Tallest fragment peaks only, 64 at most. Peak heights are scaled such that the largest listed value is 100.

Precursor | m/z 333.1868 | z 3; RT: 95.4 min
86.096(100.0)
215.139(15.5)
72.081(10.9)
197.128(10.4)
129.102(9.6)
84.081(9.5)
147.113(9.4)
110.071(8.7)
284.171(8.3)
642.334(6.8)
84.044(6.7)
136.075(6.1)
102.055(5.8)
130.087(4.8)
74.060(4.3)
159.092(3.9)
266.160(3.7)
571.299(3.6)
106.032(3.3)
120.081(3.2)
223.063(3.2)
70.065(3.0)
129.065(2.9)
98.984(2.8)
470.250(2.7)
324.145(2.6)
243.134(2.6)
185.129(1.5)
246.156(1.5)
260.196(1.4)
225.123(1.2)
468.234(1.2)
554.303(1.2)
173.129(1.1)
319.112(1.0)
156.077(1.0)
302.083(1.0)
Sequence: IEIATWHK
Reliability: secure, 99%
Mods: none
Chemical formula: C47H72N12O12
Calculated monoisotopic mass: 996.5393 Da
Intensity explained: 79%
Bond coverage: 6 of 7
Neutral mass: 996.539 Da
Order taken from the database: I1-E2
What each peak is:
86.096(100.0) "Imm-L/I"
215.139(15.5) "a2"
72.081(10.9) "unassigned"
197.128(10.4) "unassigned"
129.102(9.6) "y1-18"
84.081(9.5) "Imm-K-17"
147.113(9.4) "y1"
110.071(8.7) "Imm-H"
284.171(8.3) "y2"
642.334(6.8) "y5"
84.044(6.7) "Imm-E-18"
136.075(6.1) "unassigned"
102.055(5.8) "Imm-E"
130.087(4.8) "y1-17"
74.060(4.3) "y1(2+)"
159.092(3.9) "Imm-W"
266.160(3.7) "y2-18"
571.299(3.6) "y4"
106.032(3.3) "unassigned"
120.081(3.2) "unassigned"
223.063(3.2) "unassigned"
70.065(3.0) "unassigned"
129.065(2.9) "unassigned"
98.984(2.8) "unassigned"
470.250(2.7) "y3"
324.145(2.6) "int(WH)"
243.134(2.6) "b2"
185.129(1.5) "int(IA)"
246.156(1.5) "unassigned"
260.196(1.4) "unassigned"
225.123(1.2) "b2-18"
468.234(1.2) "unassigned"
554.303(1.2) "unassigned"
173.129(1.1) "unassigned"
319.112(1.0) "unassigned"
156.077(1.0) "unassigned"
302.083(1.0) "unassigned"

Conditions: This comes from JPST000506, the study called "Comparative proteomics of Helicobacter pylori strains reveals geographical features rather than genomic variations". Recorded for this sample: organism: Helicobacter pylori. The sample was digested using trypsin.